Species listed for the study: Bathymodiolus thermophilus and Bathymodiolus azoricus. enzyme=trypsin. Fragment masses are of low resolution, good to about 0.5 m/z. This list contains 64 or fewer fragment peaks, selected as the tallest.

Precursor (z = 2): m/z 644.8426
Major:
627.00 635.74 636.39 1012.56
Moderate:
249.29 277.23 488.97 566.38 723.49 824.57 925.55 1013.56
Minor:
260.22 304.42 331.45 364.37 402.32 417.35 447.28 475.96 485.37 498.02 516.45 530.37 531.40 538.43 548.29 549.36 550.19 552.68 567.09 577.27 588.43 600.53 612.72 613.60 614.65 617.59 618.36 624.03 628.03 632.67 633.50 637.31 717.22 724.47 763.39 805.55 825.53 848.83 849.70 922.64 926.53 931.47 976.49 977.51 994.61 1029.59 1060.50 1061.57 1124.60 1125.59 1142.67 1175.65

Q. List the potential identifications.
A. IYSTTSSFAAIK
Confidence: almost certain, 99%

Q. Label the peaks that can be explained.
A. 260.22 y2 +IK, 331.45 y3 +A, 402.32 y4 +A, 549.36 y5 +F, 636.39 y6 +S, 723.49 y7 +S, 824.57 y8 +T, 925.55 y9 +T, 1012.56 y10 +S, 1175.65 y11 +Y, 588.43 y11++, 277.23 b2 +IY, 364.37 b3 +S, 566.38 b5 +TT, 1029.59 b10, 1142.67 b11 +I, 994.61 y10-H2O, 498.02 y10-H2O++, 447.28 b4-H2O, 548.29 b5-H2O, 1124.60 b11-H2O, 249.29 a2, 538.43 a5, 635.74 prec-H2O++, 550.19 y5 isotope, 637.31 y6 isotope, 724.47 y7 isotope, 825.53 y8 isotope, 926.53 y9 isotope, 1013.56 y10 isotope

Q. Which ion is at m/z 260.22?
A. Peak at m/z 260.22, assigned y2: the last 2 residues (IK), charge 1+.

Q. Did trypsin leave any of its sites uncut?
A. No, none.

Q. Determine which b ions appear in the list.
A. b2, b3, b5, b10 and b11.